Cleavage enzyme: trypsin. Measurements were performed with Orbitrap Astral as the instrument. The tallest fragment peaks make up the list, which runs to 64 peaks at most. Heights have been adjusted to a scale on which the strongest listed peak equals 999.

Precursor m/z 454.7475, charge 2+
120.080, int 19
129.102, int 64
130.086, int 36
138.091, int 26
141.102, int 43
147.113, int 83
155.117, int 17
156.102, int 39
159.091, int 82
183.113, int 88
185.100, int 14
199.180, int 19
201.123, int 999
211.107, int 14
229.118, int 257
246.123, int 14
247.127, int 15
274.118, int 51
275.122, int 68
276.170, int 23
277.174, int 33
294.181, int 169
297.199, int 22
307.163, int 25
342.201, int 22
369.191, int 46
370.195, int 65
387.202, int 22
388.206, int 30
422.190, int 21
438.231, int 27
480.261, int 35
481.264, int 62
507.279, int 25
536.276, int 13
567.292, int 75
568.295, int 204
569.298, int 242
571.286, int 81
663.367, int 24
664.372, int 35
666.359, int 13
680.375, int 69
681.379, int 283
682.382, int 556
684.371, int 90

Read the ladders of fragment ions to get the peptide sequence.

The neutral mass calculated from the precursor m/z 454.7475 and charge 2+ is 907.480 Da.

Start at 19.018 (water plus a proton) and follow the y series from the C-terminus:
y1 147.113: +128.095 = K
y2 294.181: +147.068 = F
y3 480.261: +186.080 = W
y4 567.292: +87.031 = S
y5 680.375: +113.083 = L/I
Going from the last y ion to the whole peptide (MH+): 228.11 = a gap, perhaps D + L/I, or E + V, or M + P

b ions, from the N-terminus, starting at a proton (1.007):
b2 229.118: +228.111 = a gap, perhaps D + L/I, or E + V, or M + P
b3 342.201: +113.083 = L/I

The steps fix [228.111]LSWFK, where a mass stands for residues that they leave open. I and L are not distinguished.

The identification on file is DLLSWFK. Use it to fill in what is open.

Gap 228.111 -> DL (228.111)
Calculated mass 907.480 Da; observed 907.480 Da.

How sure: very high, 99%
Peak labels: {"120.080": "immonium F", "129.102": "y1-18", "130.086": "y1-17", "147.113": "y1", "159.091": "immonium W", "201.123": "a2", "211.107": "b2-18", "229.118": "b2", "246.123": "SW-28 internal", "274.118": "SW internal", "276.170": "y2-18", "294.181": "y2", "342.201": "b3", "369.191": "LSW-18 internal", "387.202": "LSW internal", "480.261": "y3", "567.292": "y4", "680.375": "y5"}